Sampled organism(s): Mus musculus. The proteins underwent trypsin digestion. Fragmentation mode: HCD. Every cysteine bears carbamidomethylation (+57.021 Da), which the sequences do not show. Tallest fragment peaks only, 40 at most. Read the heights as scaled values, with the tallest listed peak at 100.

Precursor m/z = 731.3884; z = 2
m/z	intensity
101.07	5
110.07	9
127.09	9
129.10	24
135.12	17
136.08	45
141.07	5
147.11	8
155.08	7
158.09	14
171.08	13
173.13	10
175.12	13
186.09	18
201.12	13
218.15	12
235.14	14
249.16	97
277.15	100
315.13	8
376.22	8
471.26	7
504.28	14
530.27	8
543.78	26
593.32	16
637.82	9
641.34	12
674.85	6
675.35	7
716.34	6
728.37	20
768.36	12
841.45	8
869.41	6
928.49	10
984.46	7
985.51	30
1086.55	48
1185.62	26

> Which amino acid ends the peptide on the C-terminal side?
Lysine, K.

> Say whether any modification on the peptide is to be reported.
None to report.

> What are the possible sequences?
IYVTGSLSHSAQAK - 0.99

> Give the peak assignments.
ion	m/z
imm. Q	101.07
imm. H	110.07
y(1)-H2O	129.10
imm. Y	136.08
y(1)	147.11
y(2)-NH3	201.12
y(2)	218.15
a(2)	249.16
b(2)	277.15
b(3)	376.22
y(5)	504.28
y(11)++	543.78
y(12)++	593.32
y(6)	641.34
y(13)++	674.85
y(13)++ isotope	675.35
y(7)	728.37
y(8)	841.45
y(9)	928.49
y(10)	985.51
y(11)	1086.55
y(12)	1185.62